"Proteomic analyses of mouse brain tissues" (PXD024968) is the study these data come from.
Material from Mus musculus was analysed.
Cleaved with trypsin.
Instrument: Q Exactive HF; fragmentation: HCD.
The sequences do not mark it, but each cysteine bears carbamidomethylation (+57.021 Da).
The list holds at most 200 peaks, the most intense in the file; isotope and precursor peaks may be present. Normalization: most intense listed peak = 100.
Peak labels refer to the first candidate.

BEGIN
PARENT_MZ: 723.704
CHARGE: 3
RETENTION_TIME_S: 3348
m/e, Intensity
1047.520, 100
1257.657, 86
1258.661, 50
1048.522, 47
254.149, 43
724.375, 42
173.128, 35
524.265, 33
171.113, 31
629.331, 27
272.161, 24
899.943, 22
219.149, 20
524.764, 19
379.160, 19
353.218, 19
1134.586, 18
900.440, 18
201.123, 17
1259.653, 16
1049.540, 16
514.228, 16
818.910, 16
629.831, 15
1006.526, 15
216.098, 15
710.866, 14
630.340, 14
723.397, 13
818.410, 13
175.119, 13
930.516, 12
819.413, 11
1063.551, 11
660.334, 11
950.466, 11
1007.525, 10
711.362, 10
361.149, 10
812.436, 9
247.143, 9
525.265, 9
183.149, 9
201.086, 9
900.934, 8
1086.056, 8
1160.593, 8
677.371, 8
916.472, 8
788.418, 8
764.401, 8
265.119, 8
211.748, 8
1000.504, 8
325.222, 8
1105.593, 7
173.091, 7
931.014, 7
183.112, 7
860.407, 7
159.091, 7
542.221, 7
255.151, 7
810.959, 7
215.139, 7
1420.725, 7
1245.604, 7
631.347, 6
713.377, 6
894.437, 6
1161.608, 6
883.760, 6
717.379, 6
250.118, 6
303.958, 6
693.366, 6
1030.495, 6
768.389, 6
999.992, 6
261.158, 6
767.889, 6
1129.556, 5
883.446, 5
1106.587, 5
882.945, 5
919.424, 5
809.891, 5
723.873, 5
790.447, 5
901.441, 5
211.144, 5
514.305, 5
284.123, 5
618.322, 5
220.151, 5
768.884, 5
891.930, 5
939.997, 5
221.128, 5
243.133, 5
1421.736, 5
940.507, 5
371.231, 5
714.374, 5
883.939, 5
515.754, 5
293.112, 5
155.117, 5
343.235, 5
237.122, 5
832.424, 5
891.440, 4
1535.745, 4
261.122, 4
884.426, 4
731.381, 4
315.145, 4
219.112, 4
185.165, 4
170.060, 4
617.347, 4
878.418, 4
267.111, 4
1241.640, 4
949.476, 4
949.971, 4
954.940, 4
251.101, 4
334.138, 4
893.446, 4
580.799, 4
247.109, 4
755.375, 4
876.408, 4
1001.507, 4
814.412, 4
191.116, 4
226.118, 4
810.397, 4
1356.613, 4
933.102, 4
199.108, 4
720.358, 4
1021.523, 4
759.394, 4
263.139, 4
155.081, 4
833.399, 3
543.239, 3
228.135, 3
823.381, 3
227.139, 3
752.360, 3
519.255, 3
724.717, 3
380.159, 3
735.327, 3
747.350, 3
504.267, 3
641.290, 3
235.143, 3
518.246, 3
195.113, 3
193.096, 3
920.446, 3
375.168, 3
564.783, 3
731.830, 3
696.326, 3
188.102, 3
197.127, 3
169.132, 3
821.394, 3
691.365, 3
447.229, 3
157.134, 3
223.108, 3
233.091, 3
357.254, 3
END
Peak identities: 155.081 -> int(PG) | 171.113 -> b2 | 173.091 -> int(EA-CO) | 173.128 -> int(VT-CO) | 183.112 -> int(VT-H2O) | 183.149 -> int(PL-CO) | 188.102 -> int(TN-CO) | 191.116 -> int(AF-CO) | 201.086 -> int(EA) | 201.123 -> int(VT) | 211.144 -> int(PL) | 216.098 -> int(TN) | 219.112 -> int(AF) | 235.143 -> int(VY-CO) | 237.122 -> int(YT-CO) | 247.109 -> int(YT-H2O) | 254.149 -> b3-H2O | 255.151 -> b3-H2O 13C | 261.122 -> int(YP) | 263.139 -> int(VY) | 265.119 -> int(YT) | 272.161 -> b3 | 284.123 -> int(PGE) | 343.235 -> a4 | 353.218 -> b4-H2O | 361.149 -> int(YTN-H2O) | 371.231 -> b4 | 375.168 -> int(NYP) | 379.160 -> int(YTN) | 380.159 -> int(YTN) 13C | 447.229 -> y7^2 | 515.754 -> y9-NH3^2 | 524.265 -> y9^2 | 524.764 -> y9^2 13C | 525.265 -> y9^2 13C2 | 542.221 -> int(YTNY) | 580.799 -> y10^2 | 629.331 -> y11^2 | 629.831 -> y11^2 13C | 693.366 -> y5 | 710.866 -> y12^2 | 711.362 -> y12^2 13C | 731.381 -> b7-H2O | 764.401 -> y6 | 767.889 -> y13^2 | 768.389 -> y13^2 13C | 768.884 -> y13^2 13C2 | 809.891 -> y14-NH3^2 | 810.397 -> y14-NH3^2 13C | 818.410 -> y14^2 | 818.910 -> y14^2 13C | 819.413 -> y14^2 13C2 | 876.408 -> y7-NH3 | 891.440 -> y15-NH3^2 | 893.446 -> y7 | 894.437 -> b8-H2O | 899.943 -> y15^2 | 900.440 -> y15^2 13C | 900.934 -> y15^2 13C2 | 901.441 -> y15^2 13C3 | 949.476 -> y16^2 | 949.971 -> y16^2 13C | 950.466 -> y8 | 999.992 -> y17^2 | 1030.495 -> y9-NH3 | 1047.520 -> y9 | 1048.522 -> y9 13C | 1049.540 -> y18^2 | 1160.593 -> y10 | 1257.657 -> y11 | 1258.661 -> y11 13C | 1259.653 -> y11 13C2 | 1420.725 -> y12 | 1421.736 -> y12 13C
Candidate: AVTVYTNYPLPGEAFNREK
Estimated probability: 0.99
Calculated monoisotopic mass: 2168.0902 Da
Intensity explained: 61%
Backbone bonds with an ion: 14 of 18
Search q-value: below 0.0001
Observed mass: 2168.090 Da
Residues whose order the peaks leave open: F15-K19